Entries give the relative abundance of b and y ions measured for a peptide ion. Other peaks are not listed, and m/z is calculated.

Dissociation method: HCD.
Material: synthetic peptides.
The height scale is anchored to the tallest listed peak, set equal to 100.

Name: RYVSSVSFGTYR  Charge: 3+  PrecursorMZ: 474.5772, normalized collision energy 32
BEGIN PEAKS
1) [175.119,42] "y1"
2) [338.182,8] "y2"
3) [419.240,7] "b3"
4) [439.230,12] "y3"
5) [496.251,100] "y4"
6) [506.272,13] "b4"
7) [593.304,82] "b5"
8) [643.320,55] "y5"
9) [692.373,31] "b6"
10) [730.352,56] "y6"
11) [779.405,21] "b7"
END PEAKS

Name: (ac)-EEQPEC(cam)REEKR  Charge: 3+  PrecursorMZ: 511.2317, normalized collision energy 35
BEGIN PEAKS
1) [175.119,17] "y1"
2) [301.103,4] "b2"
3) [303.214,7] "y2"
4) [359.204,2] "y5++"
5) [432.257,2] "y3"
6) [439.219,18] "y6++"
7) [503.740,6] "y7++"
8) [552.267,100] "y8++"
9) [561.299,2] "y4"
10) [616.296,13] "y9++"
11) [680.817,28] "y10++"
END PEAKS

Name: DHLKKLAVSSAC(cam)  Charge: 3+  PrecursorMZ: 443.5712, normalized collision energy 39
BEGIN PEAKS
1) [179.048,100] "y1"
2) [250.086,6] "y2"
3) [253.093,71] "b2"
4) [366.177,22] "b3"
5) [368.229,1] "b6++"
6) [403.748,5] "b7++"
7) [453.282,2] "b8++"
8) [494.272,4] "b4"
9) [496.798,2] "b9++"
10) [622.367,2] "b5"
11) [735.451,1] "b6"
12) [806.488,4] "b7"
13) [905.557,1] "b8"
END PEAKS

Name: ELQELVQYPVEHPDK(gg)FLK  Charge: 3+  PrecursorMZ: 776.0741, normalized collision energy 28
BEGIN PEAKS
1) [147.113,7] "y1"
2) [243.134,17] "b2"
3) [260.197,6] "y2"
4) [371.193,27] "b3"
5) [407.265,2] "y3"
6) [431.245,2] "y6++"
7) [499.775,3] "y7++"
8) [500.235,19] "b4"
9) [564.296,2] "y8++"
10) [613.319,12] "b5"
11) [613.830,2] "y9++"
12) [649.403,9] "y4"
13) [662.356,87] "y10++"
14) [712.388,7] "b6"
15) [743.888,77] "y11++"
16) [807.917,40] "y12++"
17) [840.446,6] "b7"
18) [857.452,100] "y13++"
19) [861.483,33] "y6"
20) [913.994,48] "y14++"
21) [978.515,44] "y15++"
22) [998.542,16] "y7"
23) [1034.013,16] "b16++"
24) [1042.544,15] "y16++"
25) [1127.584,11] "y8"
26) [1226.653,4] "y9"
27) [1323.706,44] "y10"
28) [1486.769,9] "y11"
29) [1614.828,2] "y12"
END PEAKS

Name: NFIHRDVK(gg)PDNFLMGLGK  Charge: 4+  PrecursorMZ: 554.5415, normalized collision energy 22
BEGIN PEAKS
1) [147.113,2] "y1"
2) [204.134,4] "y2"
3) [253.144,8] "y5++"
4) [262.119,5] "b2"
5) [309.686,9] "y6++"
6) [317.218,2] "y3"
7) [374.240,28] "y4"
8) [383.220,4] "y7++"
9) [446.230,2] "b10+++"
10) [484.244,5] "b11+++"
11) [505.280,100] "y5"
12) [512.262,2] "b4"
13) [533.267,31] "b12+++"
14) [546.281,10] "y10++"
15) [570.962,22] "b13+++"
16) [614.321,4] "y15+++"
17) [614.642,7] "b14+++"
18) [618.364,47] "y6"
19) [652.016,17] "y16+++"
20) [667.350,4] "y11++"
21) [668.363,8] "b5"
22) [668.841,8] "b10++"
23) [716.884,5] "y12++"
24) [725.863,15] "b11++"
25) [765.433,5] "y7"
26) [799.397,57] "b12++"
27) [855.939,15] "b13++"
END PEAKS

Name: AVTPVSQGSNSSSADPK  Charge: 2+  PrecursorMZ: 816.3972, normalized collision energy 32
BEGIN PEAKS
1) [147.113,5] "y1"
2) [171.113,37] "b2"
3) [244.166,100] "y2"
4) [272.160,15] "b3"
5) [359.193,4] "y3"
6) [369.213,1] "b4"
7) [430.230,3] "y4"
8) [468.282,3] "b5"
9) [517.262,4] "y5"
10) [555.314,1] "b6"
11) [582.760,3] "y12++"
12) [604.294,5] "y6"
13) [632.294,1] "y13++"
14) [680.821,59] "y14++"
15) [683.372,2] "b7"
16) [691.326,4] "y7"
17) [731.344,25] "y15++"
18) [805.369,5] "y8"
19) [892.401,6] "y9"
20) [949.422,31] "y10"
21) [1077.481,8] "y11"
22) [1164.513,43] "y12"
23) [1263.581,7] "y13"
24) [1360.634,21] "y14"
25) [1461.682,2] "y15"
END PEAKS

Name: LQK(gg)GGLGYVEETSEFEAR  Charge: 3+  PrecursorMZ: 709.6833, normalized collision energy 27
BEGIN PEAKS
1) [175.119,8] "y1"
2) [242.150,17] "b2"
3) [246.156,20] "y2"
4) [375.199,12] "y3"
5) [466.253,15] "b8++"
6) [484.288,9] "b3"
7) [515.788,7] "b9++"
8) [522.267,41] "y4"
9) [541.309,5] "b4"
10) [580.309,5] "b10++"
11) [598.331,6] "b5"
12) [598.775,3] "y10++"
13) [651.310,41] "y5"
14) [711.415,10] "b6"
15) [738.342,79] "y6"
16) [768.436,18] "b7"
17) [839.389,85] "y7"
18) [931.500,57] "b8"
19) [943.450,10] "y16++"
20) [968.432,79] "y8"
21) [1030.568,23] "b9"
22) [1097.475,100] "y9"
23) [1159.611,6] "b10"
24) [1196.543,17] "y10"
END PEAKS